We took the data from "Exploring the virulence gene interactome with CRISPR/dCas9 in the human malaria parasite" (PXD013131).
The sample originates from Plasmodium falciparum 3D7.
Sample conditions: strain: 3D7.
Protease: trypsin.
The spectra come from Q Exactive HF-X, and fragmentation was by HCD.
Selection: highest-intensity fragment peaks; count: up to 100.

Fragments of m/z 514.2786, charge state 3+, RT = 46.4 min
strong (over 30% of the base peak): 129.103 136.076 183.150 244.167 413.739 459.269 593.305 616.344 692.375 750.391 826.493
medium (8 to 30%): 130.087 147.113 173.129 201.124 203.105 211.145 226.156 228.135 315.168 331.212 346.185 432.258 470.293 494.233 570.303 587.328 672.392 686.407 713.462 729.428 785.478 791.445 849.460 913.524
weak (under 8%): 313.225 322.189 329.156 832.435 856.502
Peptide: IHAGDVVVYQINGR (99%)
Chemical formula: C68H109N21O20
Matched intensity: 38%
Backbone bonds with an ion: 8 of 13
Protein's organism: Plasmodium falciparum
Observed mass: 1539.814 Da
Residues whose order the peaks leave open: I1-A3, G4-D5, N12-R14
Assignments: 136.076 = immonium Y; 322.189 = b3; 329.156 = y3-NH3; 346.185 = y3; 459.269 = y4; 494.233 = b5; 570.303 = y5-NH3; 587.328 = y5; 593.305 = b6; 692.375 = b7; 750.391 = y6; 791.445 = b8; 832.435 = y7-NH3; 849.460 = y7